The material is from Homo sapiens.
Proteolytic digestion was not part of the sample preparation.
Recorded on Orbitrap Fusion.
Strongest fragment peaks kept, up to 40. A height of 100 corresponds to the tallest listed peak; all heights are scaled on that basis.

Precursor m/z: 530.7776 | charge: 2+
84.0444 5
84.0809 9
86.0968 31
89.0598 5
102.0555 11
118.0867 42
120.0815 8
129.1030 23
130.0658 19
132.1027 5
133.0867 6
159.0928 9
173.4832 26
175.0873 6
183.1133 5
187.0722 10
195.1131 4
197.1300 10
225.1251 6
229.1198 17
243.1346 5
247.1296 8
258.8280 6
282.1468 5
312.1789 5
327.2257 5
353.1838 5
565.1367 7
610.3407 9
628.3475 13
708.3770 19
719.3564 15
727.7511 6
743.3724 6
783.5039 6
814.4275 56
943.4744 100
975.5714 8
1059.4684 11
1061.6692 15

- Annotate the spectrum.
  118.09 -> y1, 247.13 -> y2, 708.38 -> y5, 225.13 -> b2, 282.15 -> b3, 353.18 -> b4, 628.35 -> b6, 814.43 -> b7, 943.47 -> b8, 229.12 -> y2-H2O, 610.34 -> b6-H2O, 84.04 -> a1, 197.13 -> a2, 84.08 -> imm K-NH3, 86.10 -> imm L/I, 102.06 -> imm E, 120.08 -> imm F, 159.09 -> imm W

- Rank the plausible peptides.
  {"(pyro)-QIGAKFWEV": "high"}

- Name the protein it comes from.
  Tubulin beta-3 chain (TUBB3, Q13509), residues 15 to 23; number of other genes with the same peptide: 7.

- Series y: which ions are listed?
  y1, y2 and y5.